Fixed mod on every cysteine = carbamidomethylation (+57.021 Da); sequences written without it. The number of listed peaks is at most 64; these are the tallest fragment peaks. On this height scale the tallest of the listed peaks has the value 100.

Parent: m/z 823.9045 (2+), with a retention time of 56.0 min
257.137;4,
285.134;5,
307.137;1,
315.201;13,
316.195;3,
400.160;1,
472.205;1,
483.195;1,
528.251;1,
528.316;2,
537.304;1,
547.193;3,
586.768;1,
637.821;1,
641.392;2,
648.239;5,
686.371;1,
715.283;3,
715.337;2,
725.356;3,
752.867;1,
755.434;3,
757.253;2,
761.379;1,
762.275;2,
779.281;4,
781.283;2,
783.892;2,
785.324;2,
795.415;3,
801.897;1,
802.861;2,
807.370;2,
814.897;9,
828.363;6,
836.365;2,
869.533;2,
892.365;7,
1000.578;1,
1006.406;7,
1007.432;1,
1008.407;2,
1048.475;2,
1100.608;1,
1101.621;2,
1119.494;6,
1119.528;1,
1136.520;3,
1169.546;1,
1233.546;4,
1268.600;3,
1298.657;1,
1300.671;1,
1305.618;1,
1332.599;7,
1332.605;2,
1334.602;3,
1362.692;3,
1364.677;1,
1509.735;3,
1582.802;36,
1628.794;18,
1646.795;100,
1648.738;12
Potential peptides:
#1 HFDM(ox)TMINLNVPAK (99%)
PTMs: oxidation on M4
Chemical formula: C72H115N19O21S2
Error: -0.7 ppm
Explained intensity: 60%
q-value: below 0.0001
Protein: DBH-like monooxygenase protein 2 homolog (LOC113120504, A0A6P6RLI1)
Measured neutral mass: 1645.794 Da
Order not fixed by the main ion series: A13-K14
Peak identities: precursor = 1646.795; y3 = 315.201; precursor-H2O^2 = 814.897; b8 = 1006.406; b7 = 892.365; b9 = 1119.494; b7-CH4SO = 828.363; b2 = 285.134; b5 = 648.239; b10 = 1233.546; a2 = 257.137; b6 = 779.281; y7 = 755.434; y13 = 1509.735; b11-CH4SO = 1268.600; y12 = 1362.692; b6-CH4SO = 715.283; b4 = 547.193; b11 = 1332.605; y6 = 641.392; b12^2 = 715.337; y5 = 528.316; y10 = 1100.608; b4-CH4SO = 483.195; b3 = 400.160

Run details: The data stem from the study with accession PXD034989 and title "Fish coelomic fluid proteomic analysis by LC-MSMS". Digestion of the proteins employed trypsin. Instrument | timsTOF Pro.